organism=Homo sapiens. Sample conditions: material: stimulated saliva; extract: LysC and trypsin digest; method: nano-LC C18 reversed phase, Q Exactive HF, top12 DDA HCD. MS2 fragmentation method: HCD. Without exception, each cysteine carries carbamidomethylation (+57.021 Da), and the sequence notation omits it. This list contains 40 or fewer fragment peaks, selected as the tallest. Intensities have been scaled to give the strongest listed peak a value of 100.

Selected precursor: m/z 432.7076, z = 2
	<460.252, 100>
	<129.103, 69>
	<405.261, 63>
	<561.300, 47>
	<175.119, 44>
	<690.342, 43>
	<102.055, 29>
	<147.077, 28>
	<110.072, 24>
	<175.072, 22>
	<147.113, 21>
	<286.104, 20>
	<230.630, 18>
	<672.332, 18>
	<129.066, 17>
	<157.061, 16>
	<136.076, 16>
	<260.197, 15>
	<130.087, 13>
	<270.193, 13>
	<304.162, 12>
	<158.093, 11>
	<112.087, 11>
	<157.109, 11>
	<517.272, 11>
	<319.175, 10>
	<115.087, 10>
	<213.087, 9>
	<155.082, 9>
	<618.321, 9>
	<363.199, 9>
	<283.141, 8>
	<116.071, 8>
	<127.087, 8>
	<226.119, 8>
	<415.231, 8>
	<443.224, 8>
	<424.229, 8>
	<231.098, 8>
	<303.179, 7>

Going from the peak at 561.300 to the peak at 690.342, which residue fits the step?
The observed gap, 129.042, agrees with the residue mass of glutamate (E), 129.043.

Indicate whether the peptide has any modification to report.
Negative.

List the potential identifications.
1. SSETPTSR (confidence 99%)

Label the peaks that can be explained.
* 102.055 = Imm-E
* 112.087 = Imm-R-NH3
* 147.077 = a2
* 157.061 = b2-H2O
* 157.109 = y1-H2O
* 158.093 = y1-NH3
* 175.072 = b2
* 175.119 = y1
* 213.087 = int ET-H2O
* 230.630 = y4^2+
* 231.098 = int ET
* 286.104 = b3-H2O
* 363.199 = y3
* 443.224 = y4-NH3
* 460.252 = y4
* 561.300 = y5
* 672.332 = y6-H2O
* 690.342 = y6

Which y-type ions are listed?
y1, y3, y4, y5 and y6.

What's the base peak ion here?
The m/z 460.252 peak is y4, meaning the last 4 residues (PTSR), charge 1+.

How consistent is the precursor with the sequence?
The calculated m/z equals 432.7065; accordingly, the error equals +2.5 ppm.